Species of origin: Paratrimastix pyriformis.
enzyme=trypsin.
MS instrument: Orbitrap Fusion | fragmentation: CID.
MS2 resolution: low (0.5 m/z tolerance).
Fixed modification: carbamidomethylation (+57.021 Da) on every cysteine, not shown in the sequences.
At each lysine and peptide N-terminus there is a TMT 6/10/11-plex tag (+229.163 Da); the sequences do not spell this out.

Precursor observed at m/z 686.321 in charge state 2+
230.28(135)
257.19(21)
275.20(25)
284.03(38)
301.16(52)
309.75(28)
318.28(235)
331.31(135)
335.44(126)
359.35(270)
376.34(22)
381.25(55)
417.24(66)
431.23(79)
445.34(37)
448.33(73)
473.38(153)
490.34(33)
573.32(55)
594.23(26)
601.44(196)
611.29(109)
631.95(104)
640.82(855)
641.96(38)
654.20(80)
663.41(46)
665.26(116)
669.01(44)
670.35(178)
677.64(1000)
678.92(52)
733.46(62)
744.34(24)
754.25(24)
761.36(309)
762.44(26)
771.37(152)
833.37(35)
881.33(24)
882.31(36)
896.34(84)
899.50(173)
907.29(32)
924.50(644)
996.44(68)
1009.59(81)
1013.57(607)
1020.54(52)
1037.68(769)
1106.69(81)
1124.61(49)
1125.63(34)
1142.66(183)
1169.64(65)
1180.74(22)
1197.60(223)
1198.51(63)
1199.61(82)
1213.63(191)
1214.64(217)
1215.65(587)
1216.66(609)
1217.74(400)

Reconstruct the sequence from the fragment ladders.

With m/z 686.321 and charge 2+, the precursor has a neutral mass of 1370.627 Da.

y series from the C-terminal end, starting value H2O + H+ (19.018):
y2 335.44: +316.42 = a gap consistent with C(+57.02) + R
y3 448.33: +112.89 = L/I
y4 611.29: +162.96 = Y
y5 771.37: +160.08 = C(+57.02)
y6 899.50: +128.13 = Q
y7 1013.57: +114.07 = N
Remainder from the last y ion to MH+: 358.06 = E with the terminal +229.16

For the b series, read from the N-terminus and start from a proton (1.007):
b1 359.35: +358.34 = E with the terminal +229.16
b2 473.38: +114.03 = N
b3 601.44: +128.06 = Q
b4 761.36: +159.92 = C(+57.02)
b5 924.50: +163.14 = Y
b6 1037.68: +113.18 = L/I
b7 1197.60: +159.92 = C(+57.02)
From the end of the b ladder to the whole peptide (MH+, less water): 156.02 = R

Match = ENQCYICR, mass (calc.) = 1370.627 Da. The steps do not tell L from I, so the letters chosen there are not shown by the ladders.

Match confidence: confident
Annotated peaks: 318.28 = y2-NH3, 331.31 = a1, 335.44 = y2, 359.35 = b1, 431.23 = y3-NH3, 445.34 = a2, 448.33 = y3, 473.38 = b2, 601.44 = b3, 611.29 = y4, 677.64 = p-H2O^2, 733.46 = a4, 744.34 = b4-NH3, 761.36 = b4, 762.44 = b4 iso1, 771.37 = y5, 899.50 = y6, 924.50 = b5, 996.44 = y7-NH3, 1009.59 = a6, 1013.57 = y7, 1020.54 = b6-NH3, 1037.68 = b6, 1169.64 = a7, 1180.74 = b7-NH3, 1197.60 = b7, 1198.51 = b7 iso1